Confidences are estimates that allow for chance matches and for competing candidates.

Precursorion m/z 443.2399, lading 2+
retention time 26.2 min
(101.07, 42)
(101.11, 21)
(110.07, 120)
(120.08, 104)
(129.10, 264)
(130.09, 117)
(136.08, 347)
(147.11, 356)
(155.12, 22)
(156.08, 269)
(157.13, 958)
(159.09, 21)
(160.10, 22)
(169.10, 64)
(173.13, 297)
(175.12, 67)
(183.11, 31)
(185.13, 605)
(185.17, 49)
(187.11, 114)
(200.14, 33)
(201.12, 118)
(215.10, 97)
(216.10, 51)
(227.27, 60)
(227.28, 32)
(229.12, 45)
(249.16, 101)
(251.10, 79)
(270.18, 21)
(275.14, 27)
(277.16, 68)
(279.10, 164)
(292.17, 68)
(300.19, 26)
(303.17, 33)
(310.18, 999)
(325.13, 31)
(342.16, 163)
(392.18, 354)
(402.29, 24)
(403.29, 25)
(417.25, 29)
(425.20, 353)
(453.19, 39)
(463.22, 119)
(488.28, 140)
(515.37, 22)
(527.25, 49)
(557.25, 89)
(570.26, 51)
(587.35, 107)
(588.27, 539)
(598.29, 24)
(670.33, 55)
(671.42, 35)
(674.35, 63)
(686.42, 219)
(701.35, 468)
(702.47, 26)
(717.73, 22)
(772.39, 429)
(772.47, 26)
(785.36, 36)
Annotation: 147.11 (y1 +K) | 310.18 (y2 +Y) | 425.20 (y3 +D) | 588.27 (y4 +Y) | 701.35 (y5 +I) | 772.39 (y6 +A) | 185.13 (b2 +LA) | 129.10 (y1-H2O) | 130.09 (y1-NH3) | 292.17 (y2-H2O) | 570.26 (y4-H2O) | 157.13 (a2) | 249.16 (int. IY-CO) | 251.10 (int. YD-CO) | 277.16 (int. IY) | 279.10 (int. YD) | 392.18 (int. IYD) | 463.22 (int. AIYD) | 101.11 (immonium K) | 136.08 (immonium Y)
Likeliest peptide: LAIYDYK
Estimated probability: 0.99
Runners-up: none found
Molecular formula: C43H64N8O12
Calculated monoisotopic mass: 884.4644 Da
Mass error: +1.0 ppm
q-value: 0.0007
Stretches of unproven order: none
Likely interfering peptide: SIVVAIER (2+, m/z 443.77): 175.12 (y1) | 201.12 (b2) | 300.19 (b3) | 417.25 (y3) | 488.28 (y4) | 587.35 (y5) | 686.42 (y6)

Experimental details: The digest was prepared with trypsin. The spectra were recorded with HCD fragmentation.